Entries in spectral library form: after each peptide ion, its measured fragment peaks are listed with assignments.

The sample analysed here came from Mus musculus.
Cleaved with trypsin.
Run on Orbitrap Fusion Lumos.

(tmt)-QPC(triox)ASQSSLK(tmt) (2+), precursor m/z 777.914
moz = 175.119; ab = 3
moz = 175.156; ab = 10
moz = 188.159; ab = 4
moz = 228.154; ab = 2
moz = 230.170; ab = 59; ion = tag ion
moz = 246.165; ab = 2
moz = 247.196; ab = 9
moz = 315.259; ab = 2
moz = 330.233; ab = 37; ion = a1
moz = 345.196; ab = 3
moz = 357.224; ab = 2
moz = 358.228; ab = 100; ion = b1
moz = 376.275; ab = 34; ion = y1
moz = 416.232; ab = 2
moz = 455.281; ab = 11; ion = b2
moz = 473.328; ab = 2
moz = 480.151; ab = 4
moz = 481.296; ab = 4
moz = 489.359; ab = 14; ion = y2
moz = 497.318; ab = 3
moz = 498.323; ab = 74
moz = 524.302; ab = 25
moz = 567.344; ab = 10
moz = 576.391; ab = 17; ion = y3
moz = 595.303; ab = 2
moz = 595.339; ab = 35
moz = 606.273; ab = 5; ion = b3
moz = 631.324; ab = 2
moz = 641.380; ab = 5
moz = 653.456; ab = 2
moz = 656.417; ab = 3
moz = 663.423; ab = 27; ion = y4
moz = 667.710; ab = 2
moz = 677.316; ab = 2; ion = b4
moz = 696.458; ab = 4
moz = 713.485; ab = 25
moz = 725.310; ab = 8
moz = 736.927; ab = 3
moz = 773.468; ab = 3; ion = y5-H2O
moz = 774.455; ab = 7; ion = y5-NH3
moz = 791.482; ab = 13; ion = y5
moz = 801.390; ab = 2
moz = 813.504; ab = 2
moz = 830.529; ab = 18
moz = 860.503; ab = 5; ion = y6-H2O
moz = 861.484; ab = 2; ion = y6-NH3
moz = 877.512; ab = 2
moz = 878.512; ab = 53; ion = y6
moz = 886.488; ab = 2
moz = 924.531; ab = 4
moz = 931.539; ab = 7; ion = y7-H2O
moz = 949.549; ab = 29; ion = y7
moz = 1007.449; ab = 2
moz = 1020.302; ab = 2
moz = 1028.157; ab = 2
moz = 1043.122; ab = 2
moz = 1097.610; ab = 2
moz = 1115.622; ab = 3
moz = 1122.248; ab = 2
moz = 1197.607; ab = 2; ion = y9
moz = 1269.959; ab = 2
moz = 1360.699; ab = 2
moz = 1399.731; ab = 3
moz = 1544.571; ab = 2
Conf.: good

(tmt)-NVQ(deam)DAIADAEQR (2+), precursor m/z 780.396
moz = 158.092; ab = 12; ion = y1-NH3
moz = 175.118; ab = 38; ion = y1
moz = 187.070; ab = 5; ion = int. DA
moz = 188.159; ab = 6
moz = 230.169; ab = 59; ion = tag ion
moz = 240.097; ab = 5
moz = 247.196; ab = 8
moz = 268.139; ab = 8
moz = 273.211; ab = 8
moz = 286.150; ab = 20; ion = y2-NH3
moz = 287.190; ab = 5
moz = 288.202; ab = 20
moz = 303.176; ab = 55; ion = y2
moz = 316.115; ab = 10; ion = int. Q(deam)DA
moz = 316.217; ab = 10; ion = a1
moz = 340.172; ab = 5
moz = 344.212; ab = 51; ion = b1
moz = 372.280; ab = 6
moz = 379.697; ab = 7
moz = 380.155; ab = 6
moz = 391.218; ab = 7
moz = 397.181; ab = 5
moz = 400.274; ab = 8
moz = 415.285; ab = 19; ion = a2
moz = 436.238; ab = 6
moz = 443.212; ab = 6
moz = 443.280; ab = 16; ion = b2
moz = 471.757; ab = 5
moz = 503.231; ab = 5
moz = 503.255; ab = 100; ion = y4
moz = 503.317; ab = 4
moz = 544.289; ab = 5
moz = 570.505; ab = 5
moz = 572.323; ab = 18; ion = b3
moz = 601.258; ab = 7; ion = y5-NH3
moz = 615.363; ab = 5
moz = 618.282; ab = 8; ion = y5
moz = 670.323; ab = 5; ion = b4-NH3
moz = 687.310; ab = 5
moz = 687.348; ab = 90; ion = b4
moz = 689.318; ab = 6; ion = y6
moz = 714.474; ab = 7
moz = 758.385; ab = 51; ion = b5
moz = 762.381; ab = 5
moz = 771.389; ab = 5; ion = prec-H2O++
moz = 771.882; ab = 11; ion = prec-NH3++
moz = 802.401; ab = 8; ion = y7
moz = 871.468; ab = 25; ion = b6
moz = 873.438; ab = 58; ion = y8
moz = 942.507; ab = 7; ion = b7
moz = 988.465; ab = 10; ion = y9
moz = 1057.532; ab = 49; ion = b8
moz = 1117.506; ab = 14; ion = y10
moz = 1127.499; ab = 5
moz = 1128.567; ab = 8; ion = b9
moz = 1216.572; ab = 11; ion = y11
moz = 1229.616; ab = 5; ion = a10
moz = 1257.613; ab = 8; ion = b10
moz = 1272.655; ab = 8
moz = 1330.616; ab = 7
moz = 1385.641; ab = 5
moz = 1387.642; ab = 8
moz = 1401.645; ab = 5
moz = 1402.652; ab = 49
Conf.: firm